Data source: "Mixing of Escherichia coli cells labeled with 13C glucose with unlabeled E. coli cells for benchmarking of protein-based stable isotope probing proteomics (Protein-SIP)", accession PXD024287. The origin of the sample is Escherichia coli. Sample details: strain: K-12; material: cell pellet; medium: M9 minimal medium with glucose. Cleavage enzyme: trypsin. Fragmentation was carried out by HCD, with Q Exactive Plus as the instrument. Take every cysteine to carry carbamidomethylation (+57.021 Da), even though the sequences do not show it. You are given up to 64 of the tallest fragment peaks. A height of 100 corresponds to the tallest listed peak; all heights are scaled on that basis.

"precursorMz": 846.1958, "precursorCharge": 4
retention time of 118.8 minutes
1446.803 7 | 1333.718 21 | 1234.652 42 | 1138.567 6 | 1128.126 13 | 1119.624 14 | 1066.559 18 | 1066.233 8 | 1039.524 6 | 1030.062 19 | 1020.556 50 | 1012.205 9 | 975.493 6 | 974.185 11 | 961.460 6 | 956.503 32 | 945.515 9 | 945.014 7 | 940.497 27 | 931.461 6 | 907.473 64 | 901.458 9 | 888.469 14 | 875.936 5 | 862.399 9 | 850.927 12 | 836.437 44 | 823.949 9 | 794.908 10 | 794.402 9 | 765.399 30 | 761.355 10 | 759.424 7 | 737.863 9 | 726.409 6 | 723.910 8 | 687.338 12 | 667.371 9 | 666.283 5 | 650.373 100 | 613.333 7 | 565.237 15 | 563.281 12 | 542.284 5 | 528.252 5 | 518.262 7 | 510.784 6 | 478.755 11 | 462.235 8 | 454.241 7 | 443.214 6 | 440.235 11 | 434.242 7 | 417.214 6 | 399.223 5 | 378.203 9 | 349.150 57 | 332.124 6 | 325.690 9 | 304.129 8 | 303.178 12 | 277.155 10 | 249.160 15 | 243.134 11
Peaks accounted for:
303.178: y2
440.235: y3
650.373: y5
325.690: y5^2+
765.399: y6
836.437: y7
907.473: y8
454.241: y8^2+
1020.556: y9
510.784: y9^2+
1119.624: y10
1234.652: y11
1333.718: y12
667.371: y12^2+
1446.803: y13
723.910: y13^2+
759.424: y14^2+
823.949: y15^2+
888.469: y16^2+
945.014: y17^2+
1030.062: y19^2+
1128.126: y21^2+
940.497: y26^3+
974.185: y27^3+
1066.233: y29^3+
349.150: b3
462.235: b4
563.281: b5
332.124: b3-NH3
794.908: b15-H2O^2+
434.242: a4
243.134: LE internal
249.160: YL-CO internal
277.155: YL internal
378.203: YLT internal
399.223: LTPS internal
443.214: LEEA internal
565.237: PSEHN internal
945.515: y17^2+ 13C
1066.559: y29^3+ 13C
Best match: GQYLTPSEHNPVGLLEEALVDVIAADPIHQR 90%
Error: +5.2 ppm
Bond coverage: 21 of 30
Protein match: Acyl-coenzyme A dehydrogenase (fadE, Q8X7R2)
Precursor neutral mass: 3380.754 Da
Order not shown by the fragments: G1-Q2, P6-N10, P11-V12, G13-L14, P27-I28, Q30-R31